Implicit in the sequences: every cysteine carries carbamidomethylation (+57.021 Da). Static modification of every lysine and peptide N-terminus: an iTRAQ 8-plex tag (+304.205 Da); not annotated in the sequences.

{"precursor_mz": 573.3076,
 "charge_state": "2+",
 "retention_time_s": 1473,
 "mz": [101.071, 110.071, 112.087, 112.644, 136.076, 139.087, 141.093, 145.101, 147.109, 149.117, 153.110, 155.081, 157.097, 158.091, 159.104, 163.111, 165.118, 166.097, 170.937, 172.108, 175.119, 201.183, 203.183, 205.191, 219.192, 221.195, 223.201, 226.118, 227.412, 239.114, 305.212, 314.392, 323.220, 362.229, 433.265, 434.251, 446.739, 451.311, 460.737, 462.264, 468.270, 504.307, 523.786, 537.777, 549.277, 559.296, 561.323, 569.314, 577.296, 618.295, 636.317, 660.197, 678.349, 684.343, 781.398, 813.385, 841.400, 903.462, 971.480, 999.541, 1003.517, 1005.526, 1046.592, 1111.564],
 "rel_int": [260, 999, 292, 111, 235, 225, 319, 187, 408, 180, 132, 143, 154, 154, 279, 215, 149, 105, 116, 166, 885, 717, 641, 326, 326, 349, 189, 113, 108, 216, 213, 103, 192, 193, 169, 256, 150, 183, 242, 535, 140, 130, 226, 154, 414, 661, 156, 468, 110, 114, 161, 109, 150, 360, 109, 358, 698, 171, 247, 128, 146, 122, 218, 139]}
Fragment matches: 112.09 imm. R-17, 136.08 imm. Y, 158.09 y1-17, 175.12 y1, 305.21 whole tag, 462.26 y4, 468.27 b1, 569.31 b2, 577.30 y5, 678.35 y6, 684.34 b3, 971.48 b6
Possible sequences:
- YTDVSTR, likely, 80%

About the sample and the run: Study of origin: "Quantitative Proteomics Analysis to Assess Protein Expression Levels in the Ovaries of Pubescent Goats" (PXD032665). The origin of the sample is Capra hircus. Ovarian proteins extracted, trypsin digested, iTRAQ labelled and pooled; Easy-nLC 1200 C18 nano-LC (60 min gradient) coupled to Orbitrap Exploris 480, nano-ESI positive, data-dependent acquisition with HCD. Recorded for this sample: strain: Anhui white goat; material: ovary; itraq mix: prepubertal and pubertal ovaries. Digestion was done with trypsin.